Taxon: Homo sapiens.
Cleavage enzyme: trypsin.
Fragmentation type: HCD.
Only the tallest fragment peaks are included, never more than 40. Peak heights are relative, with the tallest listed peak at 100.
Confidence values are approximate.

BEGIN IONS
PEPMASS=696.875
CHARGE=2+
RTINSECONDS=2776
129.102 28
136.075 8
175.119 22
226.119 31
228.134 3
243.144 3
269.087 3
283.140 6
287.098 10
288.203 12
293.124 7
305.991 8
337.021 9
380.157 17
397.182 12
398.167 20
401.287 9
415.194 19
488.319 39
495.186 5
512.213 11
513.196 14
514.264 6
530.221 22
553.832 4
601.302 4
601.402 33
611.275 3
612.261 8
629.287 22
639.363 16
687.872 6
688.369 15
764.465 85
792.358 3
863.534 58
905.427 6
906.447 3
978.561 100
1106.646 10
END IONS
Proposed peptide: DGNKDVYLSLLR (confidence 0.99)
PTMs: none
Elemental formula: C61H101N17O20
Matched intensity: 82%
Cleavages seen: 10 of 11
Source protein: Vam6/Vps39-like protein (VPS39, Q96JC1)
Protein positions: 732-743
Species: Homo sapiens
Order not fixed by the main ion series: G2-N3
Identified fragments:
136.075	imm(Y)
175.119	y1
243.144	internal-NK
269.087	b3-H2O
287.098	b3
288.203	y2
397.182	b4-H2O
398.167	b4-NH3
401.287	y3
415.194	b4
488.319	y4
512.213	b5-H2O
513.196	b5-NH3
530.221	b5
553.832	y9++
601.302	b11-NH3++
601.402	y5
611.275	b6-H2O
612.261	b6-NH3
629.287	b6
639.363	y11++
687.872	prec-H2O++
688.369	prec-NH3++
764.465	y6
792.358	b7
863.534	y7
905.427	b8
978.561	y8
1106.646	y9